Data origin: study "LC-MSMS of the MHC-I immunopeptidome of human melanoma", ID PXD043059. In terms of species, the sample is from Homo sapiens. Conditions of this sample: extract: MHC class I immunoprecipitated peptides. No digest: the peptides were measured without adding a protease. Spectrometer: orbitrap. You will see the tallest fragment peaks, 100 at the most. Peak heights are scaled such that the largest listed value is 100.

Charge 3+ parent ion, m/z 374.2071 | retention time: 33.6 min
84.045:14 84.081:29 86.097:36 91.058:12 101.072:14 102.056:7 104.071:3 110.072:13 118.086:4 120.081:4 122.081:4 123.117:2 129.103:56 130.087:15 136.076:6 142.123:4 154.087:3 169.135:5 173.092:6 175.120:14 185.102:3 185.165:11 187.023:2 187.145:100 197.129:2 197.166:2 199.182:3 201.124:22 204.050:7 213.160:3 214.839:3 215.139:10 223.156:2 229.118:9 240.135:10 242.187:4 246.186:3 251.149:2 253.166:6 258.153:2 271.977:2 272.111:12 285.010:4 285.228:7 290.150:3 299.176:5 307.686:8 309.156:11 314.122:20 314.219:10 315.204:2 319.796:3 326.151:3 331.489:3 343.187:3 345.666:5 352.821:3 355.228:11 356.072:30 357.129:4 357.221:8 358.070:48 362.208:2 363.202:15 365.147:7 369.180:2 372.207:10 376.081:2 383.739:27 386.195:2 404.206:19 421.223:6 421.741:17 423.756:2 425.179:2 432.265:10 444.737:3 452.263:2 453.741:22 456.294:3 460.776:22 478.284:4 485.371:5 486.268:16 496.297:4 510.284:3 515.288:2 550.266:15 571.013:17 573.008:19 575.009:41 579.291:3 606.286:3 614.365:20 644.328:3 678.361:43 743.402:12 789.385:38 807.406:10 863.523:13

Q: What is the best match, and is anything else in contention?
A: TLVEKEM[Oxidation]RV
Match probability: 99%
Also possible: nothing close

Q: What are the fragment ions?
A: 84.045 -> immonium E-H2O; 84.081 -> immonium K-NH3; 86.097 -> immonium L/I; 102.056 -> immonium E; 118.086 -> y1; 187.145 -> a2; 197.129 -> b2-H2O; 215.139 -> b2; 372.207 -> y6-CH4SO^2+; 404.206 -> y6^2+; 421.223 -> y3; 421.741 -> y7-CH4SO^2+; 444.737 -> y7-H2O^2+; 453.741 -> y7^2+; 478.284 -> y8-CH4SO^2+; 486.268 -> y4-CH4SO; 510.284 -> y8^2+; 550.266 -> y4; 614.365 -> y5-CH4SO; 678.361 -> y5; 743.402 -> y6-CH4SO; 807.406 -> y6